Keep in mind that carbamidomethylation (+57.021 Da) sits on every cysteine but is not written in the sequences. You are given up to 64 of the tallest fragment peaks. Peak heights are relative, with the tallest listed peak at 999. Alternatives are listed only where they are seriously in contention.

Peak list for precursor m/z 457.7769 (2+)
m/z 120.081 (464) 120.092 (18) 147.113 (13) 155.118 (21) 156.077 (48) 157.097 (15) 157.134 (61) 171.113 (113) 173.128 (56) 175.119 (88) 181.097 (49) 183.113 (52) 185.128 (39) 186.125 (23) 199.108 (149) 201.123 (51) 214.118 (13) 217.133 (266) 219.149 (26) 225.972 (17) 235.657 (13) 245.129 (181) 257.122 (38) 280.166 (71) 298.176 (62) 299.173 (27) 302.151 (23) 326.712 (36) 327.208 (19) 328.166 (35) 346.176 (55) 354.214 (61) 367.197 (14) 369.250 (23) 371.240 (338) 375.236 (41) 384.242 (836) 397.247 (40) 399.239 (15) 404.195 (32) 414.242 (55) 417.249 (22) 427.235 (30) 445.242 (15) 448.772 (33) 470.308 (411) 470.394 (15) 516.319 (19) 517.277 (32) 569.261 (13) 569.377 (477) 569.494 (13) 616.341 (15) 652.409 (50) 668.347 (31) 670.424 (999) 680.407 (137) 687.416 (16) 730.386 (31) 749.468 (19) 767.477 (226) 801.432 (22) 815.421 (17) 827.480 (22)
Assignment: FPTVVPVR
Posterior probability: 0.99
Competing matches: none
PTMs: none; Formula: C44H71N11O10; Error: +0.8 ppm; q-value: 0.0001; Measured neutral mass: 913.539 Da
Ions assigned:
m/z 120.081: imm(F)
m/z 171.113: int(PT-CO)
m/z 173.128: int(TV-CO)
m/z 175.119: y1
m/z 181.097: int(PT-H2O)
m/z 183.113: int(TV-H2O)
m/z 199.108: int(PT)
m/z 201.123: int(TV)
m/z 217.133: a2
m/z 235.657: y4++
m/z 245.129: b2
m/z 280.166: int(PTV-H2O)
m/z 298.176: int(PTV)
m/z 326.712: y6-H2O++
m/z 328.166: b3-H2O
m/z 346.176: b3
m/z 354.214: y3-NH3
m/z 371.240: y3
m/z 375.236: y7-H2O++
m/z 384.242: y7++
m/z 397.247: int(PTVV)
m/z 417.249: a4
m/z 427.235: b4-H2O
m/z 445.242: b4
m/z 448.772: prec-H2O++
m/z 470.308: y4
m/z 569.377: y5
m/z 652.409: y6-H2O
m/z 670.424: y6
m/z 749.468: y7-H2O
m/z 767.477: y7

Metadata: The sample derives from Scophthalmus maximus. The sample: material: liver lipid droplets; time: 48 hours post-injection; treatment: PBS injection (control). Peptides were generated by digestion with trypsin. The mass spectrometer used was Q Exactive HF, with HCD as the fragmentation method.